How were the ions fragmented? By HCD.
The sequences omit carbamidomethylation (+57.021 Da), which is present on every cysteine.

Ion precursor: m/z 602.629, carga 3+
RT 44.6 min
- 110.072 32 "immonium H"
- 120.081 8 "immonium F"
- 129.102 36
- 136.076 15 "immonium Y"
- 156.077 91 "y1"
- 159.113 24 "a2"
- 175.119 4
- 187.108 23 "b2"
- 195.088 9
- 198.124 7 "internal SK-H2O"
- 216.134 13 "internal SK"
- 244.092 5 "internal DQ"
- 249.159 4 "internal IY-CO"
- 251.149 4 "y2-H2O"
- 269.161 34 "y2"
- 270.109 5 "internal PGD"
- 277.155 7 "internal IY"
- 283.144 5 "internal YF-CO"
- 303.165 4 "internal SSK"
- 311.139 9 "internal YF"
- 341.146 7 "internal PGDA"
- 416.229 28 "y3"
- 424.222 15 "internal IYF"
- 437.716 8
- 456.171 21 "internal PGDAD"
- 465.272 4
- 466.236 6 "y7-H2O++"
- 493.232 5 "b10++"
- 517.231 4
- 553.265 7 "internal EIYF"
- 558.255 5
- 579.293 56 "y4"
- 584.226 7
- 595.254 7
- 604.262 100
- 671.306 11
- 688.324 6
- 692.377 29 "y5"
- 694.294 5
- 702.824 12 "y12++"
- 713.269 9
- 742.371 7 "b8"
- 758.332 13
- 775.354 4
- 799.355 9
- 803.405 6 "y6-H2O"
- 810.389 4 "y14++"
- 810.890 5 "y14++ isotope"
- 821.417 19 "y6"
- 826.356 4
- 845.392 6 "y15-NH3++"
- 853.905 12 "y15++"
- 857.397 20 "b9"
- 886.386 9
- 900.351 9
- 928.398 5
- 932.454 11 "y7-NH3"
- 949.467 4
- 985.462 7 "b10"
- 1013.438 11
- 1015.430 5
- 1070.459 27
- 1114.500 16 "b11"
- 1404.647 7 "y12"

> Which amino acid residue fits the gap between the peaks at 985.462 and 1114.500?
They sit 129.038 apart, and that matches glutamate (E) (residue mass 129.043).

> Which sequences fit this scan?
VSSKPGDADQEIYFIH - 99%

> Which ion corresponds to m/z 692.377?
The peak at m/z 692.377 comes from y5, that is, the last 5 residues (IYFIH), charge 1+.

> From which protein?
PI-PLC X domain-containing protein 2 (PLCXD2, Q0VAA5), residues 117 to 132.

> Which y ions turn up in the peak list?
y1, y2, y3, y4, y5, y6, y12, y14 and y15.

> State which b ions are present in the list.
b2, b8, b9, b10 and b11.